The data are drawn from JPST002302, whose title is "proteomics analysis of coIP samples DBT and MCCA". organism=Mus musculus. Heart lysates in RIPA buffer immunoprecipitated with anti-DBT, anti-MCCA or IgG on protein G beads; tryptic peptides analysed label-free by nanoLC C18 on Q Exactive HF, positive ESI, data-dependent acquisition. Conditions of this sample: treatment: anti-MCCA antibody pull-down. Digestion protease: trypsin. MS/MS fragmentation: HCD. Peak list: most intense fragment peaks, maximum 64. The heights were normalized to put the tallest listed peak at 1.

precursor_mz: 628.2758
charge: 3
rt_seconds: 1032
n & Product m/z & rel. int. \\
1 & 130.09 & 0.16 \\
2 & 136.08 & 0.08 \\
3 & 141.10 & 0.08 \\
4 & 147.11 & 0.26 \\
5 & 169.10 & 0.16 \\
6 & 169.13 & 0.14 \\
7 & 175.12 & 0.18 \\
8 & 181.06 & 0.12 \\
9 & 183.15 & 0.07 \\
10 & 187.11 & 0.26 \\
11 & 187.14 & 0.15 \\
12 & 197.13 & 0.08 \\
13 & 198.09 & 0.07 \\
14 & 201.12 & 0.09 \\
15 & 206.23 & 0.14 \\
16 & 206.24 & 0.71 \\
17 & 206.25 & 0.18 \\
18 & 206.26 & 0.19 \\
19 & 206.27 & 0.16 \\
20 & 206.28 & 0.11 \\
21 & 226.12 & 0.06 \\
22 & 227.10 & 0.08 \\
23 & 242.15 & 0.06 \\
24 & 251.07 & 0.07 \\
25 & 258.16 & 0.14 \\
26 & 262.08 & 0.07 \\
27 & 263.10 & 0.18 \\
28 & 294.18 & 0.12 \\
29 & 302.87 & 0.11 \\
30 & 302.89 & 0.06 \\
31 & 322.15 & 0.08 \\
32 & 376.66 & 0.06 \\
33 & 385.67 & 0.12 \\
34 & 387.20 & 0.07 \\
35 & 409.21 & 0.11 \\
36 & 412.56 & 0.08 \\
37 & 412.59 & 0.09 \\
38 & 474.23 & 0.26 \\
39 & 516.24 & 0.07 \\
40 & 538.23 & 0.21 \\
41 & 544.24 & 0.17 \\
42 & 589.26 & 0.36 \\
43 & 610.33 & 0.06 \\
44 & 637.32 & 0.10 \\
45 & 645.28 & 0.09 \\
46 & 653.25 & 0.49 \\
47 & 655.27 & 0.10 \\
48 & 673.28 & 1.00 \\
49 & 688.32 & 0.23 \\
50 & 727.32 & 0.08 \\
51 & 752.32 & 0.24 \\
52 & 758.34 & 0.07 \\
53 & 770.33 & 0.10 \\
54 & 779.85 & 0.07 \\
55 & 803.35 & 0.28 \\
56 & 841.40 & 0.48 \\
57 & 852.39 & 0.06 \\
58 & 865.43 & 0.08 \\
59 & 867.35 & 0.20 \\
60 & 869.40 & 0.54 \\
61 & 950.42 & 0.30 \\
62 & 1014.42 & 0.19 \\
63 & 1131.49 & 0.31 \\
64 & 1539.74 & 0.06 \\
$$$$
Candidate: EREEEPVFDVDSEM(ox)R (99%)
Molecular formula: C77H119N21O32S; Monoisotopic mass: 1881.8051 Da; Mass error: +0.3 ppm; Explained intensity: 56%; Backbone bonds with an ion: 10 of 14; Protein: Titin (Ttn, A2ASS6); Location: 27968-27982; Taxon: Mus musculus; Neutral mass: 1881.806 Da; Order not shown by the fragments: E1-E4, S12-E13
Assignments: 175.12 y(1); 258.16 a(2); 322.15 y(2); 376.66 y(6)²⁺; 385.67 b(6)²⁺; 387.20 a(3); 474.23 y(4)-CH4SO; 516.24 a(4); 538.23 y(4); 544.24 b(4); 589.26 y(5)-CH4SO; 645.28 a(5); 653.25 y(5); 655.27 b(5)-H2O; 673.28 b(5); 688.32 y(6)-CH4SO; 752.32 y(6); 770.33 b(6); 803.35 y(7)-CH4SO; 841.40 a(7); 867.35 y(7); 869.40 b(7); 950.42 y(8)-CH4SO; 1014.42 y(8); 1131.49 b(9)